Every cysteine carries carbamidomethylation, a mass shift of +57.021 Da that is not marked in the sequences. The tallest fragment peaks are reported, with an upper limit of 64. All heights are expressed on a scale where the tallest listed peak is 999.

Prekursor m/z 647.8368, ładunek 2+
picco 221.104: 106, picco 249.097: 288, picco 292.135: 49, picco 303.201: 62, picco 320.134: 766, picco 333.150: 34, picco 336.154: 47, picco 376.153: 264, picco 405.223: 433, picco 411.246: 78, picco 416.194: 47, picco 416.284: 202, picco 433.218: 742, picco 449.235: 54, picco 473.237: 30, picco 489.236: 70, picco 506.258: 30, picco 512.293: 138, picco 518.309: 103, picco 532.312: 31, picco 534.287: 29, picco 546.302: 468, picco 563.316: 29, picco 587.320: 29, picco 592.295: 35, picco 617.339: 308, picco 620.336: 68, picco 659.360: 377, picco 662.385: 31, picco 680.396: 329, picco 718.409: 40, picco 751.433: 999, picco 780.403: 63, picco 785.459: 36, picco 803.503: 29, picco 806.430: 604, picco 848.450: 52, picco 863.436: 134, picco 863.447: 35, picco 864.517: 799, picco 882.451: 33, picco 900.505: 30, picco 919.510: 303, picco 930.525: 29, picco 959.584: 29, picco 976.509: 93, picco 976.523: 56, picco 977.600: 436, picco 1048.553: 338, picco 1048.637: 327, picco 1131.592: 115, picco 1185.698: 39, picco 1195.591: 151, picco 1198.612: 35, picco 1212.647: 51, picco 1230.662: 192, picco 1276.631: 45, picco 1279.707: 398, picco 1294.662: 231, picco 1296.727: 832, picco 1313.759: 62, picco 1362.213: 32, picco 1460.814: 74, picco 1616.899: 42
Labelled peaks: y3+ at 411.246, y4+ at 512.293, y5+ at 659.360, y6+ at 806.430, y7+ at 919.510, y8+ at 1048.553, y9+ at 1195.591, b3+ at 376.153, b4+ at 489.236, y9-CH4SO+ at 1131.592, p+ at 1294.662
Proposed sequence: VM(ox)ELFFTVHR
Estimated confidence: 99%
Formula: C60H91N15O15S; Share of listed intensity explained: 22%; Backbone bonds with an ion: 7 of 9; Taxon: Mus musculus; Order not fixed by the main ion series: V8-R10

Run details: Biological source: Mus musculus. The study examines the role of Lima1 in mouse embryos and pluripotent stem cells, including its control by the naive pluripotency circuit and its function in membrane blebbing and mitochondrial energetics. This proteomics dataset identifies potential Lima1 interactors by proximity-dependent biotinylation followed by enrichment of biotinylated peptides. Experimental condition: treatment: proximity-dependent biotinylation of Lima1 interactors; extract: anti-biotin antibody enrichment of biotinylated peptides. Proteins were subjected to digestion with trypsin. MS/MS acquired on timsTOF Pro. Note that fragments of known charge are reported as if singly charged.